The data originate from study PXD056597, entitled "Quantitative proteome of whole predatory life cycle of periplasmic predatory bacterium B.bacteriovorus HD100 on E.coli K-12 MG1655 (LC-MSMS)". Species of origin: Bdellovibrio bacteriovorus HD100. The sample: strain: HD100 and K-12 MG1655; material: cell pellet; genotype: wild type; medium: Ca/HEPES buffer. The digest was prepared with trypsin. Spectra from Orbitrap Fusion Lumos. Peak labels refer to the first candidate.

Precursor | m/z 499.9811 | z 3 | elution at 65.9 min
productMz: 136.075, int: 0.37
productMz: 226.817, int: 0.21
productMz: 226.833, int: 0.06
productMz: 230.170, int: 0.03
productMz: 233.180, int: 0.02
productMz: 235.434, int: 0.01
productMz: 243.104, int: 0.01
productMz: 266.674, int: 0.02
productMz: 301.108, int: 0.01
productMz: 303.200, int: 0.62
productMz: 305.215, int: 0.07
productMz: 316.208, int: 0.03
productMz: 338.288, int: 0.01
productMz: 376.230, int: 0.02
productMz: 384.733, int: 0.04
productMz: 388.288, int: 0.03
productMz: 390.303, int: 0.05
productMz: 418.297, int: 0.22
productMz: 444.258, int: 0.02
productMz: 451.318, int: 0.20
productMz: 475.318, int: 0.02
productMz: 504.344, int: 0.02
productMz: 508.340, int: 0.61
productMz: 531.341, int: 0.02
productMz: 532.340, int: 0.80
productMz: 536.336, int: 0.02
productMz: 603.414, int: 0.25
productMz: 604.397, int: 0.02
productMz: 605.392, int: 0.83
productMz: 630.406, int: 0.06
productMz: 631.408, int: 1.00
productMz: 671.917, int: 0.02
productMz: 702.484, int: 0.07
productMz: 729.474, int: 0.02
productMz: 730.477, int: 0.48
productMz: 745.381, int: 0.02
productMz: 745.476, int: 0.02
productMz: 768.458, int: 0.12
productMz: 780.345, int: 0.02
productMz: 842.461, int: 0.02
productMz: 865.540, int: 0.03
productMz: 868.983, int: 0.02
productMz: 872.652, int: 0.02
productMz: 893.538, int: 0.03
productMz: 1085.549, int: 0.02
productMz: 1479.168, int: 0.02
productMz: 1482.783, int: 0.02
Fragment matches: 136.075 = imm Y; 303.200 = y_3 2+; 305.215 = intact tag; 384.733 = y_4 2+; 390.303 = a_1; 418.297 = b_1; 451.318 = y_1; 504.344 = a_2; 508.340 = y_2; 532.340 = b_2; 603.414 = a_3; 605.392 = y_3; 631.408 = b_3; 702.484 = a_4; 730.477 = b_4; 768.458 = y_4; 865.540 = a_5; 893.538 = b_5
Interpretation: [TMTpro]-INVVYPGK[TMTpro]
Probability correct: 99%
PTMs: a TMTpro tag on the N-terminus and a TMTpro tag on K8 | Formula: C58[13C]14H118N12[15N]4O17 | Monoisotopic mass: 1496.9212 Da | Error: +0.2 ppm | Matched intensity: 87% | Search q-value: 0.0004 | Protein's organism: Bdellovibrio bacteriovorus